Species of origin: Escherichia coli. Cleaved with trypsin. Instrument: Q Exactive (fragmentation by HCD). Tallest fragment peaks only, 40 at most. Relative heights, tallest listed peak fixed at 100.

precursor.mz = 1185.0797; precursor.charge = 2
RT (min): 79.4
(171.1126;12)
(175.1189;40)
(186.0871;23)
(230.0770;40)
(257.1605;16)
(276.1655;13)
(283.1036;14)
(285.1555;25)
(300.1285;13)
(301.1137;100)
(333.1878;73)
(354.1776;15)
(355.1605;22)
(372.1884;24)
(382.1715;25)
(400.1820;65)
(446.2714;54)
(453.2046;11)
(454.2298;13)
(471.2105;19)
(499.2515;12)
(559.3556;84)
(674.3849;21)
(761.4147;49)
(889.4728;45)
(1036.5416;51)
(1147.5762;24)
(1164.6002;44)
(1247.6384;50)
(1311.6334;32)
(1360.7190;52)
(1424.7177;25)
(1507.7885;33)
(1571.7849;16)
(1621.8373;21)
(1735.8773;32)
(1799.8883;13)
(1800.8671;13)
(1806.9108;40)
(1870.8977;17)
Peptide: VDGGAVANNFLM[+15.9949]QFQSDILGTR [99%]
Modifications: oxidation on M12
Precursor error: -1.4 ppm
Explained intensity: 90%
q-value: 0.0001
Species: Escherichia coli
Order taken from the database: V1-A5
Ions assigned:
(171.1126;12) (int AV)
(175.1189;40) (y1)
(186.0871;23) (int AN)
(230.0770;40) (int DGG)
(257.1605;16) (none)
(276.1655;13) (y2)
(283.1036;14) (none)
(285.1555;25) (int VAN)
(300.1285;13) (int ANN)
(301.1137;100) (int DGGA)
(333.1878;73) (y3)
(354.1776;15) (none)
(355.1605;22) (none)
(372.1884;24) (a5)
(382.1715;25) (b5-H2O)
(400.1820;65) (b5)
(446.2714;54) (y4)
(453.2046;11) (none)
(454.2298;13) (none)
(471.2105;19) (none)
(499.2515;12) (b6)
(559.3556;84) (y5)
(674.3849;21) (y6)
(761.4147;49) (y7)
(889.4728;45) (y8)
(1036.5416;51) (y9)
(1147.5762;24) (y10-NH3)
(1164.6002;44) (y10)
(1247.6384;50) (y11-CH4SO)
(1311.6334;32) (y11)
(1360.7190;52) (y12-CH4SO)
(1424.7177;25) (y12)
(1507.7885;33) (y13-CH4SO)
(1571.7849;16) (y13)
(1621.8373;21) (y14-CH4SO)
(1735.8773;32) (y15-CH4SO)
(1799.8883;13) (y15)
(1800.8671;13) (none)
(1806.9108;40) (y16-CH4SO)
(1870.8977;17) (y16)